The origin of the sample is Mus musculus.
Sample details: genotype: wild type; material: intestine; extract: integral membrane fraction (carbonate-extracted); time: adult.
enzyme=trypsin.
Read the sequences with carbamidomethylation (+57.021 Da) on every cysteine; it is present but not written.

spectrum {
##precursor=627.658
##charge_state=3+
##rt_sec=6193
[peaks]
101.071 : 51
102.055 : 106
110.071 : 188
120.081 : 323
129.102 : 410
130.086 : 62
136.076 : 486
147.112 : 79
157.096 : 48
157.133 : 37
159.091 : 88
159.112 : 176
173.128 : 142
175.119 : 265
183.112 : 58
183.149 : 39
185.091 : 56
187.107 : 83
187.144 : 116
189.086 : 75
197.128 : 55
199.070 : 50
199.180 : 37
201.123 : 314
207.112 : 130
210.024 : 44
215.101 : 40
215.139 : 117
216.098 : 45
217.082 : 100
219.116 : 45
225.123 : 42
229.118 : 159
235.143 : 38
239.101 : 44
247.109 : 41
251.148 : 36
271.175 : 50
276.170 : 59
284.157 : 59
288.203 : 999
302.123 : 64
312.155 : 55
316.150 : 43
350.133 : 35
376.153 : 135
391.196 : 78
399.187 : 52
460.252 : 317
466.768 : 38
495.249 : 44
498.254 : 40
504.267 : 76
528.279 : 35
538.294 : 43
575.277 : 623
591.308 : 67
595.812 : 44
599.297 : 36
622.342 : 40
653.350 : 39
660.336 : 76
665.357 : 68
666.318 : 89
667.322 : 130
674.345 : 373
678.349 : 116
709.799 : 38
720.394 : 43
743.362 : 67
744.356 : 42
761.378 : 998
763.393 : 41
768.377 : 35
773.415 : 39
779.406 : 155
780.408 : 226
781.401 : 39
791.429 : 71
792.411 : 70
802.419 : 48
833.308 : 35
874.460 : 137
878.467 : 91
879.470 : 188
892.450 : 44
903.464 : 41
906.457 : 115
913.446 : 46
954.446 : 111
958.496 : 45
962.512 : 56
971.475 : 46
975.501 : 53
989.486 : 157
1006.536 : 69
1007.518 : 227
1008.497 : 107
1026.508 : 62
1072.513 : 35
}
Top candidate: FKDLSSIDTLSVDGDIR (prob. 0.99)
Mods: none | Formula: C81H133N21O30 | Monoisotopic mass: 1879.9527 Da | Intensity explained: 57% | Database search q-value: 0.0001 | Protein: Galectin-8 (Lgals8, Q9JL15) | Location: 293-309 | Species: Mus musculus | Measured neutral mass: 1879.952 Da | Order not shown by the fragments: F1-K2, L4-S5, G14-D15
Peak identities:
120.081	imm(F)
159.112	SV-CO internal
173.128	LS-CO internal
175.119	y1
183.112	LS-H2O internal
187.107	SV internal
187.144	TL-CO internal
189.086	DT-CO internal
197.128	TL-H2O internal
199.070	DT-H2O internal
201.123	LS internal
215.101	VD internal
215.139	TL internal
217.082	DT internal
229.118	DL internal
271.175	y2-NH3
276.170	b2
288.203	y2
316.150	DLS internal
391.196	b3
460.252	y4
495.249	b9-H2O 2+
575.277	y5
591.308	b5
660.336	b6-H2O
674.345	y6
678.349	b6
743.362	y7-H2O
744.356	y7-NH3
761.378	y7
773.415	b7-H2O
791.429	b7
874.460	y8
906.457	b8
975.501	y9
989.486	b9-H2O
1072.513	y10-H2O